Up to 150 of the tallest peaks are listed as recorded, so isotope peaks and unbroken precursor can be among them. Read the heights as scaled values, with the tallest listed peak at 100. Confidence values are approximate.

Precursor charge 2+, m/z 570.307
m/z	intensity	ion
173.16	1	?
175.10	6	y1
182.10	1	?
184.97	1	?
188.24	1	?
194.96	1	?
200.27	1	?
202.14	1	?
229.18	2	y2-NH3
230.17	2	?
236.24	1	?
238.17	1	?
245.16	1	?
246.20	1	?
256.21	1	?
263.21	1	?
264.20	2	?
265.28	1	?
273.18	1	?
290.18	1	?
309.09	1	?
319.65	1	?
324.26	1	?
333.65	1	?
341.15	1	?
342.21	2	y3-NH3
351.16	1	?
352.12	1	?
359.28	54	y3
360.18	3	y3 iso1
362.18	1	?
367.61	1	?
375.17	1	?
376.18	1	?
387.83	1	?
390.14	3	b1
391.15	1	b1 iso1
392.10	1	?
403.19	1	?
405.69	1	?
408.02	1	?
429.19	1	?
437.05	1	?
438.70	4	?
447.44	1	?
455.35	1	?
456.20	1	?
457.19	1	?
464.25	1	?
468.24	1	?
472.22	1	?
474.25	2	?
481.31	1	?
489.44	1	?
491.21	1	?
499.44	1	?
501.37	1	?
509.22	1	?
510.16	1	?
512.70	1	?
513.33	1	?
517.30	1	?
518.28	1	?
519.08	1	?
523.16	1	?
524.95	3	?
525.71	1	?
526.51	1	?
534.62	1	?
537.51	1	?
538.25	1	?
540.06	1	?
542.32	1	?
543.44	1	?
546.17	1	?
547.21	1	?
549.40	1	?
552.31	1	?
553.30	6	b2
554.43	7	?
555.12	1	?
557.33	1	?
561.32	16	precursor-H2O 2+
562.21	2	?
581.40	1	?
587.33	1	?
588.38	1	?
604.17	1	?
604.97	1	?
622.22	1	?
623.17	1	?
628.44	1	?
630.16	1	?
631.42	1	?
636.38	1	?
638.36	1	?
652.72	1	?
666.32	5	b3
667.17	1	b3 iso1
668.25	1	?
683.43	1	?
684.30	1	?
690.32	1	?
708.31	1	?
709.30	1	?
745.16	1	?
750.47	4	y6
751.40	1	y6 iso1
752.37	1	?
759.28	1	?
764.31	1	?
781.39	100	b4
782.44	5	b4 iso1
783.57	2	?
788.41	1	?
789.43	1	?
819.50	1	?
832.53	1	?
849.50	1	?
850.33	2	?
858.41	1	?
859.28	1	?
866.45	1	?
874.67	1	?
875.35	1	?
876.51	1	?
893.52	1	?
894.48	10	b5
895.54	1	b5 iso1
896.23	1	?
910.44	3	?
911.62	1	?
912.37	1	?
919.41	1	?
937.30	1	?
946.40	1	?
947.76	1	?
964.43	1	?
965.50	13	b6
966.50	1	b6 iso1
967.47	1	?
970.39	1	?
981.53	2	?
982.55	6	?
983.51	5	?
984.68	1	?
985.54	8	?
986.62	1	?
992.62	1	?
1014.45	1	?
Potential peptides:
1) [TMT6plex]-C[Carbamidomethyl]YLDLAR [near certain]
Molecular formula: C47[13C]4H83N12[15N]O14S
Monoisotopic mass: 1138.6008 Da
Intensity explained: 69%
Protein match: EGF domain-specific O-linked N-acetylglucosamine transferase (EOGT, Q5NDL2)
Location: 453-459
Organism: Homo sapiens

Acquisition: Sample from Homo sapiens. Sample conditions: fraction: 5. Cleavage enzyme: trypsin. For these measurements the instrument was Orbitrap Fusion Lumos and fragmentation was done by CID. Expect fragment mass errors of up to 0.5 m/z.